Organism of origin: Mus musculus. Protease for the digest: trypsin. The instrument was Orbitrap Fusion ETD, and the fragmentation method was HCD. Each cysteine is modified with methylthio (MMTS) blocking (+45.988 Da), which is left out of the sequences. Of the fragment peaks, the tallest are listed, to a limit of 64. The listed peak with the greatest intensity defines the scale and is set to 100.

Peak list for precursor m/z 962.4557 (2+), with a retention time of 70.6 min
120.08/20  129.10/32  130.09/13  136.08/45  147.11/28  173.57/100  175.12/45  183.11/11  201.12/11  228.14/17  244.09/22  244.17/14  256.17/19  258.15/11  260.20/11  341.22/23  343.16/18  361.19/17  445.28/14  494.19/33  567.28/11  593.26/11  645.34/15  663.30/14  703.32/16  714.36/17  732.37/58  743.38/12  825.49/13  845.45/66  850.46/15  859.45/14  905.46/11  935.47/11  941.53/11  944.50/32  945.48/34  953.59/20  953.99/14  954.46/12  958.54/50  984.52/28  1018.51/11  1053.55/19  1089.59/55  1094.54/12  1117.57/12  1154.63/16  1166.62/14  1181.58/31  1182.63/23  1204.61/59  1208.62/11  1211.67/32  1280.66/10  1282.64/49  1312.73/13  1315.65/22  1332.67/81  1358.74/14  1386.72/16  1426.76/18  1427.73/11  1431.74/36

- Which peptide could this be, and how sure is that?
  LNGEDITSDEYLENALK [90%]

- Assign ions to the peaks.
  129.10: y1-H2O+
130.09: y1-NH3+
136.08: imm(Y)
147.11: y1+
228.14: b2+
260.20: y2+
445.28: y4+
850.46: y7+
1094.54: y9+
1181.58: y10+
1282.64: y11+

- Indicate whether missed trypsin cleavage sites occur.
  No, none.

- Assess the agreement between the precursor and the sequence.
  We calculate m/z 962.4627, so the error is -7.3 ppm.

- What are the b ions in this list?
  b2.

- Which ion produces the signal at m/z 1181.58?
  The m/z 1181.58 peak is y10+, meaning the last 10 residues (SDEYLENALK), charge 1+.